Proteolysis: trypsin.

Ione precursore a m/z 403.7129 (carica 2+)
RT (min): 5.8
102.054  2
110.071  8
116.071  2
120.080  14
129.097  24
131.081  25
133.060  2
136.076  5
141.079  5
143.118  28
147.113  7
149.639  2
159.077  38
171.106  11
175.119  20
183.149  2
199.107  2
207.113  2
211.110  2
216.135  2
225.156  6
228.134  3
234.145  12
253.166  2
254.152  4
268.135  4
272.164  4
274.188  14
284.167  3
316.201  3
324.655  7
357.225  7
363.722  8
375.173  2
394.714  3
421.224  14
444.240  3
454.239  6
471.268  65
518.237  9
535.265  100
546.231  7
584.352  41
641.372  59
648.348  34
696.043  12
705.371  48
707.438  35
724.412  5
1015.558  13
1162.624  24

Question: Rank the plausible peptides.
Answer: TGLNM(ox)VR, probability 99%

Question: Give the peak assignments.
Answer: 175.119 = y1, 274.188 = y2, 421.224 = y3, 535.265 = y4, 268.135 = y4²⁺, 648.348 = y5, 705.371 = y6, 159.077 = b2, 272.164 = b3, 357.225 = y3-CH4SO, 471.268 = y4-CH4SO, 518.237 = y4-NH3, 584.352 = y5-CH4SO, 641.372 = y6-CH4SO, 254.152 = b3-H2O, 131.081 = a2, 228.134 = internal-LN

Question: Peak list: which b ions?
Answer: b2 and b3.

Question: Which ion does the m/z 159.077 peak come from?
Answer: That's b2 at m/z 159.077, in other words the first 2 residues (TG), charge 1+.

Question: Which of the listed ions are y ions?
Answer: y1, y2, y3, y4, y5 and y6.

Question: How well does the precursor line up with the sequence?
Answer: From the calculated m/z, 403.7131, an error of -0.5 ppm follows.